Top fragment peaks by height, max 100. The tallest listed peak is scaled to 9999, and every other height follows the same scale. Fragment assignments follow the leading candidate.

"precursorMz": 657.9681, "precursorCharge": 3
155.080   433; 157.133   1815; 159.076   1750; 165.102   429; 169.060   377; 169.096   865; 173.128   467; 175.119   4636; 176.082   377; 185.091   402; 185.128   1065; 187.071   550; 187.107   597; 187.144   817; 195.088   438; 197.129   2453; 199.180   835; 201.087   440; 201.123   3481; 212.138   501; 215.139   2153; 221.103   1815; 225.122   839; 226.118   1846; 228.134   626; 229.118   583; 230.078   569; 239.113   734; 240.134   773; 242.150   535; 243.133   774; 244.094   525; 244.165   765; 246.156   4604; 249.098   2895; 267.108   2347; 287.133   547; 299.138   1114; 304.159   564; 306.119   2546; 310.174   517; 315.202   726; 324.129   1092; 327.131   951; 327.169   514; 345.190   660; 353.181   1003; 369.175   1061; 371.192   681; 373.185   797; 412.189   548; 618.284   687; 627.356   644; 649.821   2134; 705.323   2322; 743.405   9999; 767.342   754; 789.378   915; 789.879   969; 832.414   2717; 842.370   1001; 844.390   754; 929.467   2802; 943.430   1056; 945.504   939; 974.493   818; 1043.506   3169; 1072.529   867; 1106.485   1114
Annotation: {"175.119": "y1 +R", "246.156": "y2 +A", "618.284": "y5 +EQD", "705.323": "y6 +S", "842.370": "y7 +H", "943.430": "y8 +T", "1106.485": "y9 +Y", "789.378": "y14^2", "267.108": "b2 +EH", "324.129": "b3 +G", "767.342": "b8", "844.390": "y16-H2O^2", "249.098": "b2-H2O", "306.119": "b3-H2O", "239.113": "a2", "226.118": "int(GAP)", "240.134": "int(APA)", "373.185": "int(PAGF)", "789.879": "y14^2+i"}
Sequence: EHGAPAGFVYTHSEQDAR
Certainty: near certain, 99%
Chemical formula: C85H122N26O29
Calculated monoisotopic mass: 1970.8871 Da
Share of listed intensity explained: 35%
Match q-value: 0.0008

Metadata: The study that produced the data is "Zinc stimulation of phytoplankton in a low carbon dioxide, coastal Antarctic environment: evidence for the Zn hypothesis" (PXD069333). Shipboard incubation experiments with natural coastal Antarctic phytoplankton communities tested whether zinc, iron and vitamin B12 limit growth. Seawater was amended with iron, zinc, B12, combinations, or the iron chelator desferrioxamine B, and the biomass was analysed by metaproteomics to detect zinc and iron stress proteins. Protein cleavage by trypsin. The instrument in this experiment was Orbitrap Fusion.